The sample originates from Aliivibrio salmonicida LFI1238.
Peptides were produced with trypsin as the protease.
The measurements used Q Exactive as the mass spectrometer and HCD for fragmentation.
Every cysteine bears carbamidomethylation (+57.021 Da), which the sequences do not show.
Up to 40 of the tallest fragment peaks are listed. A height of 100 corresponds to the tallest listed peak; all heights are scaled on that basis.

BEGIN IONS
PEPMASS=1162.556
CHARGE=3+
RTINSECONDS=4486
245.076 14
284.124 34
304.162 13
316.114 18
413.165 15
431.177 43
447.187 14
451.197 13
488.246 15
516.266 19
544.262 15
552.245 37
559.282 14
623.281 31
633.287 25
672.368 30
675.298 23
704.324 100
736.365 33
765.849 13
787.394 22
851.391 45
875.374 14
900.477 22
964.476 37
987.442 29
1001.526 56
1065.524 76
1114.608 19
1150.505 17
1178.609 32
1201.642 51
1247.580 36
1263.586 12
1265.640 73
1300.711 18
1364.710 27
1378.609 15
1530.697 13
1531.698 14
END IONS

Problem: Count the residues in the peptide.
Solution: Peptide length = 31 residues.

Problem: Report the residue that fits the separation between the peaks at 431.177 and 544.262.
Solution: The step is 113.085; leucine or isoleucine (L/I) has residue mass 113.084 and matches it.

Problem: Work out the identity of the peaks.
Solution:
304.162	y2
451.197	y3
552.245	y4
623.281	y5
736.365	y6
851.391	y7
964.476	y8
1065.524	y9
1178.609	y10
1265.640	y11
1364.710	y12
431.177	b4
544.262	b5
1247.580	b11
1530.697	b14
765.849	b14(2+)
488.246	y4-CH4SO
559.282	y5-CH4SO
672.368	y6-CH4SO
787.394	y7-CH4SO
900.477	y8-CH4SO
1001.526	y9-CH4SO
1114.608	y10-CH4SO
1201.642	y11-CH4SO
1300.711	y12-CH4SO
413.165	b4-H2O
516.266	a5
245.076	internal DE
284.124	internal APD
316.114	internal DEA
447.187	internal PDAY
633.287	internal PKDYE
675.298	internal PDAYLD
704.324	internal PKDYEA
1531.698	b14+i

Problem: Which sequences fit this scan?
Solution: SIDDIPKDYEAPDAYLDEAVSITIDLATM(ox)ER [99%]

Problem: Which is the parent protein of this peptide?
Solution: Tail-specific protease (prc, B6ELC6), residues 642 to 672.